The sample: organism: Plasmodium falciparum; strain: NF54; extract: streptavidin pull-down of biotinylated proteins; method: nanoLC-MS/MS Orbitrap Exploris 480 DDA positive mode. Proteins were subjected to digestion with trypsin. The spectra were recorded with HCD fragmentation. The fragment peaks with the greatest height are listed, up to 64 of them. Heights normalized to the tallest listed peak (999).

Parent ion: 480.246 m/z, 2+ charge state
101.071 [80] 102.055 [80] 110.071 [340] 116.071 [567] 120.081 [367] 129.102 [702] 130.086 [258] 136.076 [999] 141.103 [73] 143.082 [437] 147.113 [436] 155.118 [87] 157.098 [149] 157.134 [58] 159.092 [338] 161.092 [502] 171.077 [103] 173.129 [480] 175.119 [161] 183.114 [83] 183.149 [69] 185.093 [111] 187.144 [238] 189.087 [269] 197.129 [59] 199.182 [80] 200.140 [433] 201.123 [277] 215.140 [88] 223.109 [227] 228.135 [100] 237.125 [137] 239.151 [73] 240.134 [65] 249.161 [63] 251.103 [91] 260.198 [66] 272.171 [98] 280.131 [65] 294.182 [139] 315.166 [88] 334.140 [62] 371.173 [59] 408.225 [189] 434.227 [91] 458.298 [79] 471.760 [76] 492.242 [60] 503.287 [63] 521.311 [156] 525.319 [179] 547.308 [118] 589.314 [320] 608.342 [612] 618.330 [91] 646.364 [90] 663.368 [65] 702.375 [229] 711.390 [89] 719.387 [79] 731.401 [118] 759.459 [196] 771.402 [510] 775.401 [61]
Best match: STYSLNFK
ID confidence: 0.99
Monoisotopic mass: 958.4760 Da
Share of listed intensity explained: 42%
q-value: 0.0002
Neutral mass: 958.477 Da
Identified fragments:
F immonium	120.081
y1-H2O	129.102
y1-NH3	130.086
Y immonium	136.076
y1	147.113
a2	161.092
b2-H2O	171.077
b2	189.087
y2	294.182
internal SLN	315.166
b3-H2O	334.140
y3	408.225
y4	521.311
y5	608.342
y6	771.402